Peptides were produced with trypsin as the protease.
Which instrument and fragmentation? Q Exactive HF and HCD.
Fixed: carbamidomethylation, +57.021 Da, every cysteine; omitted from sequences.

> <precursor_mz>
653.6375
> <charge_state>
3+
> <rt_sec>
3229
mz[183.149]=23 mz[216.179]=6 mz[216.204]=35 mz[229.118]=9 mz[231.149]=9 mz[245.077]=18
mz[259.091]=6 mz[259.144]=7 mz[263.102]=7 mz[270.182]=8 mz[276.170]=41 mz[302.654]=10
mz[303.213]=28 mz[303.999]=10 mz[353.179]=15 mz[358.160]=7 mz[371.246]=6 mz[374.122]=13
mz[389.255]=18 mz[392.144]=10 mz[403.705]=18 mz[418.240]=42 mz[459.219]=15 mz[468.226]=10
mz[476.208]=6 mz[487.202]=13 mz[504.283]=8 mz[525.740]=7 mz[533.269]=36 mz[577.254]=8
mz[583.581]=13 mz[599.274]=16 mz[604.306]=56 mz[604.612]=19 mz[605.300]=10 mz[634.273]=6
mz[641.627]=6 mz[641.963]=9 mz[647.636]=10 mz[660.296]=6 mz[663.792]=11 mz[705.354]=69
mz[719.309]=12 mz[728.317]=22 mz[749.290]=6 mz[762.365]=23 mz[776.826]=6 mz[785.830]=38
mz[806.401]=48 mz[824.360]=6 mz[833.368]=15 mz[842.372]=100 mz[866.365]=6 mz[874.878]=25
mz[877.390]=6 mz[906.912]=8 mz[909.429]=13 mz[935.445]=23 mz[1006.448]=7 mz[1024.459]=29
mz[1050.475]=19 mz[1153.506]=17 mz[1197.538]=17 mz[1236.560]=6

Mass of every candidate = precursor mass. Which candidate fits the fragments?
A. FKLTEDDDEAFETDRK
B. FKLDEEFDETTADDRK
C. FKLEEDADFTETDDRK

FKLDEEFDETTADDRK (B). Totals of matched b and y ions: 7 for A, 27 for B and 11 for C.

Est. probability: 0.99
What each peak is:
303.213: y2 +RK
418.240: y3 +D
533.269: y4 +D
604.306: y5 +A
302.654: y5++
705.354: y6 +T
353.179: y6++
806.401: y7 +T
403.705: y7++
935.445: y8 +E
468.226: y8++
1050.475: y9 +D
525.740: y9++
1197.538: y10 +F
599.274: y10++
663.792: y11++ +E
728.317: y12++ +E
785.830: y13++ +D
842.372: y14++ +L
604.612: y15+++ +K
276.170: b2 +FK
389.255: b3 +L
504.283: b4 +D
762.365: b6 +EE
909.429: b7 +F
1024.459: b8 +D
1153.506: b9 +E
577.254: b9++
459.219: y8-H2O++
719.309: y12-H2O++
776.826: y13-H2O++
833.368: y14-H2O++
259.144: b2-NH3
371.246: b3-H2O
1006.448: b8-H2O
647.636: p-H2O+++
229.118: internal-LD
245.077: internal-DE
259.091: internal-EE
263.102: internal-FD
358.160: internal-LDE
374.122: internal-DEE
392.144: internal-EFD
487.202: internal-LDEE